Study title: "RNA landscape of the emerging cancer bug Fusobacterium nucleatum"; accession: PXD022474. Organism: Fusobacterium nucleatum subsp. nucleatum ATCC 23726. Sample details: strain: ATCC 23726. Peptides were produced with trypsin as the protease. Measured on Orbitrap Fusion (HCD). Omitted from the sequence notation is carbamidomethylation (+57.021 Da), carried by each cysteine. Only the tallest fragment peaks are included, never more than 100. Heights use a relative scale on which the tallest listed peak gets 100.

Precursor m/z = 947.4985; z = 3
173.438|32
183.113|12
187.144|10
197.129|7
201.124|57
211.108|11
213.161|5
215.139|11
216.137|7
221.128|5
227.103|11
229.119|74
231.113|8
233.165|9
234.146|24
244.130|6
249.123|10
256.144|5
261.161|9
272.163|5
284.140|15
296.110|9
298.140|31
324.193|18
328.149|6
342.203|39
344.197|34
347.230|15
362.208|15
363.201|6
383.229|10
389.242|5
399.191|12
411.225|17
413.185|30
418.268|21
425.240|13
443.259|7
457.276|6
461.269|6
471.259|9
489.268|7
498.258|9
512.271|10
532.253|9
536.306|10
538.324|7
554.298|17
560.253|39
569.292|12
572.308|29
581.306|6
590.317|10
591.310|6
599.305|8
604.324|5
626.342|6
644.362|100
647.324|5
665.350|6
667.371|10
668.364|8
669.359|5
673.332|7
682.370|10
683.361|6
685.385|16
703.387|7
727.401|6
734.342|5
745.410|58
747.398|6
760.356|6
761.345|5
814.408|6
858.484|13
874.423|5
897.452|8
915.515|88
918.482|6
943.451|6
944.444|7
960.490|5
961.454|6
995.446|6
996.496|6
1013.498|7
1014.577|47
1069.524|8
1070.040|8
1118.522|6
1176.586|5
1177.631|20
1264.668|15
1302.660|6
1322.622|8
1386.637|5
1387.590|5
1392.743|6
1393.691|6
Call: EVLFTILNDKQM[Oxidation]QSYVGITPEAISK
Confidence: 99%
Close rivals: n/a
Chemical formula: C127H206N30O41S | Calculated mass: 2839.4677 Da | Explained intensity: 66% | From protein: Efflux transporter, RND family, MFP subunit (HMPREF0397_1743, D5REV8) | Protein positions: 205-229 | Species: Fusobacterium nucleatum
Labelled peaks:
y6 644.36
y9 915.52
b2 229.12
y7 745.41
a2 201.12
y10 1014.58
b3 342.20
internal-LFT-H2O 344.20
internal-PEA 298.14
b5-H2O 572.31
y2 234.15
y4 418.27
y11 1177.63
b3-H2O 324.19
internal-PEAI 411.23
b6-H2O 685.39
internal-LFT 362.21
y3 347.23
y12 1264.67
y8 858.48
internal-TPEA 399.19
internal-TI 215.14
b2-H2O 211.11
internal-PE 227.10
internal-FT 249.12
internal-TI-CO 187.14
b5 590.32
internal-LF 261.16
internal-PEAIS 498.26
internal-KQM[Oxidation]Q 532.25
internal-LF-CO 233.17
b4-H2O 471.26
internal-FT-H2O 231.11
y19²⁺ 1069.52
b4 489.27
y2-H2O 216.14
internal-TI-H2O 197.13
y7-H2O 727.40
internal-TPE 328.15
y13 1392.74
internal-DK 244.13
y6-H2O 626.34
internal-GIT 272.16
internal-VL 213.16
internal-FT-CO 221.13